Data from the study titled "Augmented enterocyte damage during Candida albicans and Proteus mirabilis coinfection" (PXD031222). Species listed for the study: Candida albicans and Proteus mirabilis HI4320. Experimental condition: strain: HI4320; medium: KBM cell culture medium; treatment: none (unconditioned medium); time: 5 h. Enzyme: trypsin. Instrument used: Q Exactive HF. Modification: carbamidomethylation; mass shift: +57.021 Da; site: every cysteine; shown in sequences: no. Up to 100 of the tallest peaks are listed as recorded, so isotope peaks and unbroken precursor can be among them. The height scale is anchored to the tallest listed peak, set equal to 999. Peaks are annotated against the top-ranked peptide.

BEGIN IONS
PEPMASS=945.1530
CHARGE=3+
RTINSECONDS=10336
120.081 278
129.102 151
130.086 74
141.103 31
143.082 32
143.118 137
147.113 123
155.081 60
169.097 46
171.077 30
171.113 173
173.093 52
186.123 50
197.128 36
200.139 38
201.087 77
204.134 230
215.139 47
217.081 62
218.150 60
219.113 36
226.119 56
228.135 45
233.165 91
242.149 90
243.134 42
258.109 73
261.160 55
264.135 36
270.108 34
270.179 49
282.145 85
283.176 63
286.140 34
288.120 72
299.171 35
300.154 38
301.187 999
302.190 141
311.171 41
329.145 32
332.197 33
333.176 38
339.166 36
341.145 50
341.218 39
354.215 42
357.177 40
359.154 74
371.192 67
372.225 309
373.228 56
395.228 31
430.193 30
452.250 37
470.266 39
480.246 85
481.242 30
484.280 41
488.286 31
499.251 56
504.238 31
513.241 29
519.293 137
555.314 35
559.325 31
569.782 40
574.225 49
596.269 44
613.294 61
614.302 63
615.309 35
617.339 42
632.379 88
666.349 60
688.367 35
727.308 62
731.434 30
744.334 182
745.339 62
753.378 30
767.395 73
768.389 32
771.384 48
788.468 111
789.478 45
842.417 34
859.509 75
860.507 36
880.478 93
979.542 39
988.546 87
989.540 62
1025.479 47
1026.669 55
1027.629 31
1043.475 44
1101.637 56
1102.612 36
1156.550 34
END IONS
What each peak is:
- y1, 147.113
- y2, 204.134
- y3, 301.187
- y4, 372.225
- y5, 519.293
- y6, 632.379
- y8, 788.468
- y9, 859.509
- y10, 988.546
- y11, 1101.637
- b2, 171.113
- b3, 242.149
- b4, 371.192
- b6, 499.251
- b7, 613.294
- b8, 744.334
- b11, 1043.475
- y1-18, 129.102
- y1-17, 130.086
- y2-18, 186.123
- y3-18, 283.176
- y4-18, 354.215
- b6-18, 481.242
- b7-17, 596.269
- b8-17, 727.308
- b11-18, 1025.479
- a2, 143.118
- int. AP-28, 141.103
- int. AA, 143.082
- int. PG, 155.081
- int. AP, 169.097
- int. AT, 173.093
- int. TI-18, 197.128
- int. AE, 201.087
- int. TI, 215.139
- int. TD, 217.081
- int. AF, 219.113
- int. APG, 226.119
- int. AGV, 228.135
- int. FI-28, 233.165
- int. IE, 243.134
- int. AEG, 258.109
- int. FI, 261.160
- int. ATD-18, 270.108
- int. VAE-18, 282.145
- int. ATD, 288.120
- int. VAE, 300.154
- int. AEGA, 329.145
- int. AFI, 332.197
- int. AGVL, 341.218
- int. VAEG, 357.177
- int. AATD, 359.154
- int. PTTIA, 484.280
- int. PTTIAA, 555.314
- imm(F), 120.081
- y3+i, 302.190
- y4+i, 373.228
- b8+i, 745.339
- y8+i, 789.478
- y9+i, 860.507
Candidates:
#1 AVAEGANMPTTIAATDAFIEAGVLFAPGK, secure, 99%
Mods: none | Chemical formula: C127H201N31O40S | Calculated monoisotopic mass: 2832.4368 Da | Mass error: +0.1 ppm | Share of listed intensity explained: 76% | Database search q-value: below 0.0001 | Residues the ladder does not order: A1-V2, G5-A6, P9-T11, I12-F18, G22-V23
Likely co-fragmented peptide: GVLGYTEDAVVSTDFNGEVLTSVFDAK (3+, m/z 945.13): y2 218.150, b3 270.179, y3 333.176, y4 480.246, y6 666.349, y7 767.395, y8 880.478, y9 979.542